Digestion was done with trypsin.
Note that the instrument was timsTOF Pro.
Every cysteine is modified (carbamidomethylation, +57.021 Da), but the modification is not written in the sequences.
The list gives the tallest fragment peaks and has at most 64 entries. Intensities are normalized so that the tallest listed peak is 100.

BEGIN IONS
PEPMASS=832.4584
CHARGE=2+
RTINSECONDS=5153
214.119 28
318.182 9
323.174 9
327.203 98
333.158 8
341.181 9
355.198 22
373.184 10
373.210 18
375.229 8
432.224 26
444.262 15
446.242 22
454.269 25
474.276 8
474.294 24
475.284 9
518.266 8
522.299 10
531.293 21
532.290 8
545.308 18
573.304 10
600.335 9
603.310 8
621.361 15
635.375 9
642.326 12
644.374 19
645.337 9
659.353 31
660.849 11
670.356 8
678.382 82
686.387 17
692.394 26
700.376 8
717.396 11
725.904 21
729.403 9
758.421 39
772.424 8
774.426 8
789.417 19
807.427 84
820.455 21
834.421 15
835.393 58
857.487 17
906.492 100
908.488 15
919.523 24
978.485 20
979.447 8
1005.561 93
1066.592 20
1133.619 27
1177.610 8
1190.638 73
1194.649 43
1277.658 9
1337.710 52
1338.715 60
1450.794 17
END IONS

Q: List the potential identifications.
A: NVIFGQVVEGFDVIK
Confidence: 0.99

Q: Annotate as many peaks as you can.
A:
214.119: b2
318.182: int IFG
327.203: b3
333.158: int FGQ
432.224: int FGQV
446.242: int IFGQ
474.276: b4
474.294: y4
531.293: b5
621.361: y5
642.326: b6-NH3
659.353: b6
660.849: y12-NH3^2
678.382: y6
717.396: y13-NH3^2
725.904: y13^2
758.421: b7
789.417: y7-H2O
807.427: y7
857.487: b8
906.492: y8
1005.561: y9
1133.619: y10
1337.710: y12
1338.715: y12 13C
1450.794: y13
Probable co-eluting peptide: KIMEAIFDLLGEER/2 at m/z 832.44, with b5 573.304, y5 603.310, b6 686.387, y8 978.485